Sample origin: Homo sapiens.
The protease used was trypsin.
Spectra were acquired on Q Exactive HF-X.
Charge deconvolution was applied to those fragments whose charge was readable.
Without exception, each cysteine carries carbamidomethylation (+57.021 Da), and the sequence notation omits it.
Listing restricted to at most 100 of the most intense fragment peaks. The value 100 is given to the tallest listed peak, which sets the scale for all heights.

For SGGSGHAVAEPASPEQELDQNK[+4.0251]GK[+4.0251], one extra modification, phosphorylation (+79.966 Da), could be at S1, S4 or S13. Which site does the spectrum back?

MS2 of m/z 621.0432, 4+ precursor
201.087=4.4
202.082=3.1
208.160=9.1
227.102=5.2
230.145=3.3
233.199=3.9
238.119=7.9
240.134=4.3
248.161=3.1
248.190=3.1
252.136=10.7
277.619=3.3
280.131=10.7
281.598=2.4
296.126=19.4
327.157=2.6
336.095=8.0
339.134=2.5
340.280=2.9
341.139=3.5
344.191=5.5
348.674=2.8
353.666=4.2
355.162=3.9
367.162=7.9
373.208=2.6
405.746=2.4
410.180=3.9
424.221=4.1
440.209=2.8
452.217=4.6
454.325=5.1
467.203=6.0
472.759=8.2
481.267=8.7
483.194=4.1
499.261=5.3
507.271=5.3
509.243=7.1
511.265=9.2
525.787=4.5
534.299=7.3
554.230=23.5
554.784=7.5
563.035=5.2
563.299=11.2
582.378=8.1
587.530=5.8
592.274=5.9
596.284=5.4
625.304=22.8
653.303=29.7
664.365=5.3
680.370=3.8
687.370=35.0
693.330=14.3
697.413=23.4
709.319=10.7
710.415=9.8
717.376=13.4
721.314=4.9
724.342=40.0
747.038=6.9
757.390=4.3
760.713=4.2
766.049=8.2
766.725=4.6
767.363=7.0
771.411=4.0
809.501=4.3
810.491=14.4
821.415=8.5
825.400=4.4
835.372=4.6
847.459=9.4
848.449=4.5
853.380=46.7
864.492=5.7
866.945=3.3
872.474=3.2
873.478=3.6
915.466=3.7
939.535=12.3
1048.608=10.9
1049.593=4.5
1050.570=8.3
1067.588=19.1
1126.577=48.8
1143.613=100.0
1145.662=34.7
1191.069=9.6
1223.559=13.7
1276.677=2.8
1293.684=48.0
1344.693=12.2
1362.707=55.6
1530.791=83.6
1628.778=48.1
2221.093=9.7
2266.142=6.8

Modification site S13, peptide SGGSGHAVAEPAS[+79.9663]PEQELDQNK[+4.0251]GK[+4.0251]. b_9+ at 724.342, b_10+ at 853.380 and y_14+ at 1628.778 can be explained by S13 but not by S4. Take b_9+ at 724.342, b_10+ at 853.380 and y_14+ at 1628.778: this evidence fits S13 and not S1.

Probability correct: 99%
Fragment assignments: {"208.160": "y_2+", "340.280": "y_3+", "454.325": "y_4+", "582.378": "y_5+", "697.413": "y_6+", "810.491": "y_7+", "405.746": "y_7++", "939.535": "y_8+", "1067.588": "y_9+", "534.299": "y_9++", "1293.684": "y_11+", "1628.778": "y_14+", "202.082": "b_3+", "483.194": "b_6+", "554.230": "b_7+", "277.619": "b_7++", "653.303": "b_8+", "327.157": "b_8++", "724.342": "b_9+", "853.380": "b_10+", "680.370": "y_6-NH3+", "1049.593": "y_9-H2O+", "1050.570": "y_9-NH3+", "525.787": "y_9-NH3++", "1276.677": "y_11-NH3+", "1362.707": "y_12-H3PO4+", "717.376": "y_13-H3PO4++", "1530.791": "y_14-H3PO4+", "915.466": "y_17-H3PO4++", "353.666": "b_9-H2O++", "835.372": "b_10-H2O+", "625.304": "a_8+", "201.087": "AE internal", "227.102": "EP internal", "336.095": "PAS[+79.9663] internal", "355.162": "PEQ internal"}